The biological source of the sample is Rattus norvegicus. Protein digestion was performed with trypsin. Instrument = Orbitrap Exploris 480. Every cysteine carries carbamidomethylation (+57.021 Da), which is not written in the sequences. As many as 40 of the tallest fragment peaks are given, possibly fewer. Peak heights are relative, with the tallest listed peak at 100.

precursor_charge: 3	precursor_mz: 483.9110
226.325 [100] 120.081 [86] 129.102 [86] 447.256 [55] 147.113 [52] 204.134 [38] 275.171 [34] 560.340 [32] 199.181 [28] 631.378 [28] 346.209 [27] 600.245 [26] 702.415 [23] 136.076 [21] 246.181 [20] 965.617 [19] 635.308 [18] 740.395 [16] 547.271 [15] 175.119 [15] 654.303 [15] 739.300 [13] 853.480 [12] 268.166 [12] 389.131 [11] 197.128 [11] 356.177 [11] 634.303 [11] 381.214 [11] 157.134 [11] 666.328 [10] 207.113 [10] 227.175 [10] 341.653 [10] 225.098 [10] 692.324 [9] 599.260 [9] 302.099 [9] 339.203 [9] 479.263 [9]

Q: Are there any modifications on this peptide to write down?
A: No modification to report.

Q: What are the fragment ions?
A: 147.11 y1, 204.13 y2, 275.17 y3, 346.21 y4, 447.26 y5, 560.34 y6, 631.38 y7, 702.42 y8, 129.10 y1-H2O, 599.26 b5-H2O, 600.25 b5-NH3

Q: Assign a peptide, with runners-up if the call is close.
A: QMKNDMAALTAAGK, very high, 99%

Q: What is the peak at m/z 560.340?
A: m/z: 560.340 | Ion: y6 | Description: the last 6 residues (LTAAGK), charge 1+